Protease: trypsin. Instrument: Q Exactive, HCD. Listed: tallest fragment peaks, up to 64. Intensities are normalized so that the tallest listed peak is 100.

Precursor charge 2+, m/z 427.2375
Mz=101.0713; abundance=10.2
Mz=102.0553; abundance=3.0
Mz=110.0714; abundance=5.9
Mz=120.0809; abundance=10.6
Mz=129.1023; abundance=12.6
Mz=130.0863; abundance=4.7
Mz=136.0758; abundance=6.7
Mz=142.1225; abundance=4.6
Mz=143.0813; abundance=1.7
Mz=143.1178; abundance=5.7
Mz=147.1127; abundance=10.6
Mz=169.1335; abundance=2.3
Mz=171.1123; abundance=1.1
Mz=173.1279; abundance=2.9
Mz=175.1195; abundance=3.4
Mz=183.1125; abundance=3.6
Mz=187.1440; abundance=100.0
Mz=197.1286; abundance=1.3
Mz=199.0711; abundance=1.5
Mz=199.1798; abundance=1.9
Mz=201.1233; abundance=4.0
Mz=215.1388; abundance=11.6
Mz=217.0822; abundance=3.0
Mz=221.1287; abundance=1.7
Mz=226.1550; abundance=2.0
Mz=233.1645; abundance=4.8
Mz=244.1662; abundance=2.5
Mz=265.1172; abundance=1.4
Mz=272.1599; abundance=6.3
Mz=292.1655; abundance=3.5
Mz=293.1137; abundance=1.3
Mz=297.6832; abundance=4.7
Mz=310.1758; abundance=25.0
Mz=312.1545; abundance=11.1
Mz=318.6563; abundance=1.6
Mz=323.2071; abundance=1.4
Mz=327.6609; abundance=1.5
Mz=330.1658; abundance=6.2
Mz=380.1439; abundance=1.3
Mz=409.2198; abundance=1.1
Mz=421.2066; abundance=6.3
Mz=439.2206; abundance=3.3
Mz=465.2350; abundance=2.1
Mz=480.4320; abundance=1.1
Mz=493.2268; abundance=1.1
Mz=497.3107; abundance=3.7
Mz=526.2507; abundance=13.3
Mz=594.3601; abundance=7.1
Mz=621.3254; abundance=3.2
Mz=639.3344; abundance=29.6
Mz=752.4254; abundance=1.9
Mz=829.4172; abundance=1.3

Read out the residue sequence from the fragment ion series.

The 2+ precursor ion, m/z 427.2375, has neutral mass 852.460 Da.

Take water plus a proton (19.018) as the start and read the y series from the C-terminus:
y1 147.1127: +128.0949 = K
y2 310.1758: +163.0631 = Y
y3 439.2206: +129.0448 = E
y4 526.2507: +87.0301 = S
y5 639.3344: +113.0837 = L/I
y6 752.4254: +113.0910 = L/I
From the last y ion up to MH+: 101.04 = T

Match = TILSEYK, mass (calc.) = 852.459 Da. Caveat: nothing in these steps tells L from I.

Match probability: 99%
Assigned peaks: imm(E) at 102.0553 | y1-H2O+ at 129.1023 | y1-NH3+ at 130.0863 | imm(Y) at 136.0758 | y1+ at 147.1127 | int. LS-CO at 173.1279 | int. LS-H2O at 183.1125 | a2+ at 187.1440 | b2-H2O+ at 197.1286 | int. SE-H2O at 199.0711 | int. LS at 201.1233 | b2+ at 215.1388 | int. SE at 217.0822 | int. EY-CO at 265.1172 | y2-H2O+ at 292.1655 | int. EY at 293.1137 | y2+ at 310.1758 | int. LSE-H2O at 312.1545 | int. LSE at 330.1658 | int. SEY at 380.1439 | y3-H2O+ at 421.2066 | y3+ at 439.2206 | int. LSEY at 493.2268 | y4+ at 526.2507 | y5-H2O+ at 621.3254 | y5+ at 639.3344 | y6+ at 752.4254